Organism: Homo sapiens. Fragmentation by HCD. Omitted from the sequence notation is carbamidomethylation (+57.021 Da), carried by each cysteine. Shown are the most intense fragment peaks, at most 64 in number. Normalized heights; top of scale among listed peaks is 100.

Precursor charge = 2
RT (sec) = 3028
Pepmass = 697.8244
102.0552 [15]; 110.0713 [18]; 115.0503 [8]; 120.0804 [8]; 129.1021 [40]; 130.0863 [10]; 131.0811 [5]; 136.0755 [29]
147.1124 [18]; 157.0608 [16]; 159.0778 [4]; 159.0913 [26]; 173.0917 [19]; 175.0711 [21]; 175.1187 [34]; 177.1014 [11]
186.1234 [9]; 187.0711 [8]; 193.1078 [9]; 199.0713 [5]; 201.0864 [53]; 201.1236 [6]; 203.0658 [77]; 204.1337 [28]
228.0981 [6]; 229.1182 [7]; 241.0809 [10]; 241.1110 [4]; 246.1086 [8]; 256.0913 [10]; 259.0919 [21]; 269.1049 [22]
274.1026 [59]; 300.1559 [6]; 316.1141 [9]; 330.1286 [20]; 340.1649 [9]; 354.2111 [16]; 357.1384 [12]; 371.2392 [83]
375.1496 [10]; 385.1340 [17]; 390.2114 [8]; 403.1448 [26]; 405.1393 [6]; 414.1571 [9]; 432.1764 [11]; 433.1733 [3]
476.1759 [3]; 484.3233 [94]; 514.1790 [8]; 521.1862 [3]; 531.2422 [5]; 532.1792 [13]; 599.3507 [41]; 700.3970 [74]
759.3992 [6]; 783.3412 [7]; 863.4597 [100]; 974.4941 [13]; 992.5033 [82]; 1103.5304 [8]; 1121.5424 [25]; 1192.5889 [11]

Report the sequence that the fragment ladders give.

Precursor record: m/z 697.8244 | charge 2+ | neutral mass 1393.634 Da.

From the C-terminus, the y series, with water plus one proton (19.018) as its origin:
y1 175.1187: +156.1009 = R
y3 371.2392: +196.1205 = perhaps P + V (order unknown)
y4 484.3233: +113.0841 = L/I
y5 599.3507: +115.0274 = D
y6 700.3970: +101.0463 = T
y7 863.4597: +163.0627 = Y
y8 992.5033: +129.0436 = E
y9 1121.5424: +129.0391 = E
y10 1192.5889: +71.0465 = A
Gap between the last y ion and the whole peptide (MH+): 202.05 = perhaps D + S (order unknown)

b ladder as read from the N-terminus, with a proton (1.007) as the base:
b2 203.0658: +202.0585 = perhaps A + M, or D + S (order unknown)
b3 274.1026: +71.0368 = A
b4 403.1448: +129.0422 = E

Partial sequence: [202.0585 Da]AEEYTDL[196.1205 Da]R. Leu and Ile weigh the same, so both are written L.

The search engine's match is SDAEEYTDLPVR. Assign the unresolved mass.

The gap of 202.0585 is SD, calculated 202.059.
The gap of 196.1205 is PV, calculated 196.121.
The whole peptide comes to 1393.636 Da, against 1393.634 measured.

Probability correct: 0.99
Ions assigned: 863.4597 (y7), 484.3233 (y4), 371.2392 (y3), 992.5033 (y8), 203.0658 (b2), 700.3970 (y6), 274.1026 (b3), 201.0864 (int. AE), 599.3507 (y5), 175.1187 (y1), 136.0755 (imm Y), 403.1448 (b4), 1121.5424 (y9), 175.0711 (a2), 259.0919 (int. EE), 330.1286 (int. AEE), 173.0917 (int. AE-CO), 385.1340 (b4-H2O), 354.2111 (y3-NH3), 102.0552 (imm E), 974.4941 (y8-H2O), 1192.5889 (y10), 256.0913 (b3-H2O), 241.0809 (int. EE-H2O), 375.1496 (a4), 316.1141 (int. DAE), 187.0711 (int. DA), 1103.5304 (y9-H2O), 246.1086 (a3), 514.1790 (b5-H2O), 229.1182 (int. DL), 201.1236 (int. DL-CO), 159.0778 (int. DA-CO)